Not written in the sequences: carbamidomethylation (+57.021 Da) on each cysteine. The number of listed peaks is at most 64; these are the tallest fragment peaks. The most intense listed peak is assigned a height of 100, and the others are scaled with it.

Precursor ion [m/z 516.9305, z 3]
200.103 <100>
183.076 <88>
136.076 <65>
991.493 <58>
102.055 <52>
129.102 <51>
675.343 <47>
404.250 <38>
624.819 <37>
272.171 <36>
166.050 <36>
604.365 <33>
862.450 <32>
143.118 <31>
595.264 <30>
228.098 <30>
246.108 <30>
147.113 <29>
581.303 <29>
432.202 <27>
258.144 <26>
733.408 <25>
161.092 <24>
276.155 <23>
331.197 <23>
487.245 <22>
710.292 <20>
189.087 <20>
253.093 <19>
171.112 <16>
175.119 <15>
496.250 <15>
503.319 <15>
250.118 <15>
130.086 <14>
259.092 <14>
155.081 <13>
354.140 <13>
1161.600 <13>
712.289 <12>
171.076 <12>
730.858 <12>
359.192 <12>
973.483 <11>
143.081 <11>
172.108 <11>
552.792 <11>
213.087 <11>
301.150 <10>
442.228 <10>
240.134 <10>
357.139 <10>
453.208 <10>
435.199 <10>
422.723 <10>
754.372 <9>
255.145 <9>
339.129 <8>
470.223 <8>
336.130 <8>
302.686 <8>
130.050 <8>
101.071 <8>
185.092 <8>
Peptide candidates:
  AQTSGIEEETVKEK | confident, 99%
Modifications: none | Mass error: +1.2 ppm | Share of listed intensity explained: 69% | Measured neutral mass: 1547.770 Da
Peak annotations: {"imm. Q": 101.07, "imm. E": 102.06, "y1-H2O": 129.10, "y1-NH3": 130.09, "int(GI-CO)": 143.12, "y1": 147.11, "int(TS-CO)": 161.09, "int(TS-H2O)": 171.08, "int(GI)": 171.11, "a2": 172.11, "b2-NH3": 183.08, "int(TS)": 189.09, "b2": 200.10, "int(TSG-H2O)": 228.10, "int(TSG)": 246.11, "y2-H2O": 258.14, "int(EE)": 259.09, "y2": 276.16, "b3": 301.15, "y5++": 302.69, "int(TSGI)": 359.19, "y3": 404.25, "y7-H2O++": 422.72, "y8-H2O++": 487.25, "y8++": 496.25, "y4": 503.32, "y9++": 552.79, "y10++": 581.30, "y5": 604.37, "y11++": 624.82, "y12++": 675.34, "y13-NH3++": 730.86, "y6": 733.41, "y7": 862.45, "y8-H2O": 973.48, "y8": 991.49, "y10": 1161.60}

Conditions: Material from Homo sapiens was analysed. Sample details: method: strong cation exchange fractionation; extract: strong cation exchange peptide fraction; fraction: SCX fraction 3. Proteins were digested with trypsin. Tandem mass spectra were obtained by HCD.